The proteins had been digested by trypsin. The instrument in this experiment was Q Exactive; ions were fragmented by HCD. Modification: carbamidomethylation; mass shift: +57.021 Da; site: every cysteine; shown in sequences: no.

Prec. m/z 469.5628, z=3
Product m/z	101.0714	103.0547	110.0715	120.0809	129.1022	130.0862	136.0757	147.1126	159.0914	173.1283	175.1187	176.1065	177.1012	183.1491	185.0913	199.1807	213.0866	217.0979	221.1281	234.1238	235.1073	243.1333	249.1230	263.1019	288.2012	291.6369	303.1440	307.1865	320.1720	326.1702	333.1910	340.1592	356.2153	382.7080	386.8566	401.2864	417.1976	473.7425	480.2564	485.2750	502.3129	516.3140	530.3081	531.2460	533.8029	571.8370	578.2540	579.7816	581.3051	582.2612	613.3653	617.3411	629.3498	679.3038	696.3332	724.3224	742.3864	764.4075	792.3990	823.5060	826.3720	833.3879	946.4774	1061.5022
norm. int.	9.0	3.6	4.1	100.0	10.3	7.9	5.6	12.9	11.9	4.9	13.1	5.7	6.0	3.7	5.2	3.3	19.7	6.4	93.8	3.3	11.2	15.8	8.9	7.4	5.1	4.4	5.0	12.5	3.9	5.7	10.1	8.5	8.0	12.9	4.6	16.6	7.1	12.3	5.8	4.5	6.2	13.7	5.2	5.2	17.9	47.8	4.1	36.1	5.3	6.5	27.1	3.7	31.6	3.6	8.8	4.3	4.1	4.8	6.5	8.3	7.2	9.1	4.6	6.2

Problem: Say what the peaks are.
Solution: 147.1126 (y_1), 333.1910 (y_2), 480.2564 (y_3), 581.3051 (y_4), 696.3332 (y_5), 833.3879 (y_6), 417.1976 (y_6^2), 946.4774 (y_7), 473.7425 (y_7^2), 1061.5022 (y_8), 579.7816 (y_9^2), 386.8566 (y_9^3), 249.1230 (b_2), 826.3720 (b_7), 129.1022 (y_1-18), 130.0862 (y_1-17), 679.3038 (y_5-17), 340.1592 (y_5-17^2), 221.1281 (a_2), 185.0913 (internal PD-28), 213.0866 (internal PD), 326.1702 (internal PDL), 578.2540 (internal PDLHD), 110.0715 (imm H), 120.0809 (imm F), 159.0914 (imm W)

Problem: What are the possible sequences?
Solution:
* TFPDLHDTFWK (secure)